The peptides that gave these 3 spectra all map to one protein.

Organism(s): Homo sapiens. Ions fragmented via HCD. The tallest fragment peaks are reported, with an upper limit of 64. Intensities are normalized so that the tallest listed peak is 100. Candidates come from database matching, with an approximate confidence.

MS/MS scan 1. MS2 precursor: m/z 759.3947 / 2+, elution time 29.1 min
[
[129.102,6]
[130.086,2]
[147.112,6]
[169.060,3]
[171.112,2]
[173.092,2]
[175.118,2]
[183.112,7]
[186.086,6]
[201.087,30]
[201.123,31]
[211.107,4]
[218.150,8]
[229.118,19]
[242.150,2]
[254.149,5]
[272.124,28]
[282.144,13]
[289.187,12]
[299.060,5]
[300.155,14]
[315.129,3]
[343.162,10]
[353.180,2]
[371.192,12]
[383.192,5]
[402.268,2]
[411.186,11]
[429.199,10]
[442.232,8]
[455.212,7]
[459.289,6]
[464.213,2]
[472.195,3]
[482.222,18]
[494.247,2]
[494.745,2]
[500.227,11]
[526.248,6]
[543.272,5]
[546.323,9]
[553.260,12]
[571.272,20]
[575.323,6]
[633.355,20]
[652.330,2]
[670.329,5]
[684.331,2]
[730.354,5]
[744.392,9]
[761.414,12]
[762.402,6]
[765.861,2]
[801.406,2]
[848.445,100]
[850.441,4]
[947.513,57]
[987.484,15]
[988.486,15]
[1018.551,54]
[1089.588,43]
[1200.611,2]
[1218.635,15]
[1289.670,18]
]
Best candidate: EVAEAAVSQSSGLAAK, very strong
What each peak is: 129.102 y1-H2O, 130.086 y1-NH3, 147.112 y1, 171.112 internal-VA, 173.092 internal-AE-CO, 201.087 internal-AE, 201.123 a2, 211.107 b2-H2O, 218.150 y2, 229.118 b2, 242.150 internal-AAV, 272.124 internal-AEA, 282.144 b3-H2O, 289.187 y3, 300.155 b3, 343.162 internal-AEAA, 371.192 internal-VAEA, 402.268 y4, 411.186 b4-H2O, 429.199 b4, 459.289 y5, 482.222 b5-H2O, 543.272 a6, 546.323 y6, 553.260 b6-H2O, 571.272 b6, 633.355 y7, 652.330 b7-H2O, 744.392 y8-NH3, 761.414 y8, 848.445 y9, 947.513 y10, 1018.551 y11, 1089.588 y12, 1200.611 y13-H2O, 1218.635 y13, 1289.670 y14

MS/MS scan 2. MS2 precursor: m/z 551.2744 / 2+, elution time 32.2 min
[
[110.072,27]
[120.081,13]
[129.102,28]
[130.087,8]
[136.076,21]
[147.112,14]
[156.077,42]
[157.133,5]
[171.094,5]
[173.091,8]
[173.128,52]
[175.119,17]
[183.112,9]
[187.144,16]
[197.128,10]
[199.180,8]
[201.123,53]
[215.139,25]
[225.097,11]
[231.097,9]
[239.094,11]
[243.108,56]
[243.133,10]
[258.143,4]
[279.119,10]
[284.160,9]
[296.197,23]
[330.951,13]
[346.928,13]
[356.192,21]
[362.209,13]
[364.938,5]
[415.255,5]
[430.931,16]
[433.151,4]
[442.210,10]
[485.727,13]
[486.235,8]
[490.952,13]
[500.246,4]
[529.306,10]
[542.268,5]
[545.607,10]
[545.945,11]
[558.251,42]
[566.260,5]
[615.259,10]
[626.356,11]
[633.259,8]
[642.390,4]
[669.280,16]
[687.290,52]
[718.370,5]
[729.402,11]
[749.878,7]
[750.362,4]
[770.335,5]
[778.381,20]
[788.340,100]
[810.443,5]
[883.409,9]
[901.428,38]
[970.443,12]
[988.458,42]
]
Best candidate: LSLTQ(deam)SDISH, very strong
What each peak is: 110.072 Imm-H, 156.077 y1, 173.128 a2, 183.112 b2-H2O, 187.144 internal-LT-CO, 197.128 internal-LT-H2O, 201.123 b2, 215.139 internal-LT, 225.097 y2-H2O, 231.097 internal-TQ(deam), 243.108 y2, 296.197 b3-H2O, 356.192 y3, 415.255 b4, 442.210 y8-H2O^2, 485.727 y9-H2O^2, 542.268 precursor-H2O^2, 558.251 y5, 669.280 y6-H2O, 687.290 y6, 770.335 y7-H2O, 788.340 y7, 883.409 y8-H2O, 901.428 y8, 970.443 y9-H2O, 988.458 y9

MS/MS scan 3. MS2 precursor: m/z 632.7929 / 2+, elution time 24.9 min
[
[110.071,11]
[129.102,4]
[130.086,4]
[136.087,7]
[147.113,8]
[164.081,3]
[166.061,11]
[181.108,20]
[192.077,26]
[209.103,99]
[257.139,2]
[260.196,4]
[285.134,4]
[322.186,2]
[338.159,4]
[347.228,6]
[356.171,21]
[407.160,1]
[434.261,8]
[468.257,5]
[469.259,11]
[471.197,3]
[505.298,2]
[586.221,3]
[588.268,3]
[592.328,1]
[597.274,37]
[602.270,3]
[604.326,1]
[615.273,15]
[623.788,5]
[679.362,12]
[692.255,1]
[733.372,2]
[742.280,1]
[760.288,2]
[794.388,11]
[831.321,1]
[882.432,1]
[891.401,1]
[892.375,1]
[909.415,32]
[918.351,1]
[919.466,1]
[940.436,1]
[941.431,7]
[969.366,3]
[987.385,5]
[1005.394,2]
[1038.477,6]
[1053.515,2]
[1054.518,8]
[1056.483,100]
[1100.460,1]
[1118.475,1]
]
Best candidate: AHFDDSSASSLK, very strong
What each peak is: 110.071 Imm-H, 129.102 y1-H2O, 130.086 y1-NH3, 147.113 y1, 181.108 a2, 209.103 b2, 257.139 internal-HF-CO, 260.196 y2, 285.134 internal-HF, 338.159 b3-H2O, 347.228 y3, 356.171 b3, 407.160 b8-H2O^2, 434.261 y4, 471.197 b4, 505.298 y5, 586.221 b5, 588.268 y11-H2O^2, 592.328 y6, 597.274 y11^2, 623.788 precursor-H2O^2, 679.362 y7, 742.280 b7-H2O, 760.288 b7, 794.388 y8, 831.321 b8, 891.401 y9-H2O, 909.415 y9, 918.351 b9, 987.385 b10-H2O, 1005.394 b10, 1038.477 y10-H2O, 1056.483 y10, 1100.460 b11-H2O, 1118.475 b11

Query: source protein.
Core histone macro-H2A.2 (MACROH2A2, Q9P0M6).

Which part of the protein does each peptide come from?
LSLTQSDISH (197-206), EVAEAAVSQSSGLAAK (256-271), AHFDDSSASSLK (336-347).

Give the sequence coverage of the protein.
Coverage: 38 of 372 residues, 10%.